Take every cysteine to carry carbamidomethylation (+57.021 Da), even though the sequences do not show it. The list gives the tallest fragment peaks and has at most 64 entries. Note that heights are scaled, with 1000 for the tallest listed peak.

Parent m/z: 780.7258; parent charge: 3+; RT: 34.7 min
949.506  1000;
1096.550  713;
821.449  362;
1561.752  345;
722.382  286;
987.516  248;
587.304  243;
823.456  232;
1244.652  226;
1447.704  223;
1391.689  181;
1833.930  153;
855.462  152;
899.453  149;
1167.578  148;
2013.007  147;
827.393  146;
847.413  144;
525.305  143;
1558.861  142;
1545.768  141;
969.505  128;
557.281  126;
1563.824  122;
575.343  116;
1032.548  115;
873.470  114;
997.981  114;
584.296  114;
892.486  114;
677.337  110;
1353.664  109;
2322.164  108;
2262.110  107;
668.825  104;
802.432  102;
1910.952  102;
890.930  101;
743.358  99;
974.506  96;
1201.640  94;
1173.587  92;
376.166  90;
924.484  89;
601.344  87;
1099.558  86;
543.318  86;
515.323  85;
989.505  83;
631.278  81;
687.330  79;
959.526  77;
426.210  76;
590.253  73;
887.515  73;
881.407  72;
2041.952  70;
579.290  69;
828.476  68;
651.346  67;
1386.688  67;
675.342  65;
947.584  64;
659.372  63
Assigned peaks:
m/z 575.343: y5
m/z 722.382: y6 +M(+15.99)
m/z 821.449: y7 +V
m/z 892.486: y8 +A
m/z 949.506: y9 +G
m/z 1096.550: y10 +M(+15.99)
m/z 1167.578: y11 +A
m/z 584.296: y11 2+
m/z 1353.664: y12 +W
m/z 677.337: y12 2+
m/z 1910.952: y18
m/z 543.318: b6
m/z 802.432: b9 +STA
m/z 873.470: b10 +A
m/z 987.516: b11 +N
m/z 1173.587: b12 +W
m/z 1244.652: b13 +A
m/z 1391.689: b14 +M(+15.99)
m/z 1032.548: y10-CH4SO
m/z 668.825: y12-NH3 2+
m/z 847.413: y16-NH3 2+
m/z 890.930: y17-NH3 2+
m/z 997.981: y19-NH3 2+
m/z 525.305: b6-H2O
m/z 855.462: b10-H2O
m/z 969.505: b11-H2O
m/z 515.323: a6
m/z 959.526: a11
Match: ATGVTLSTAANWAM(+15.99)GAVM(+15.99)TEVVK (high)
Chemical formula: C100H166N26O34S2
Calculated monoisotopic mass: 2339.1501 Da
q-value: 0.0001
Precursor neutral mass: 2339.156 Da

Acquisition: The sample under study is from Phytophthora nicotianae. The peptides result from digestion with trypsin. Source instrument: timsTOF Pro.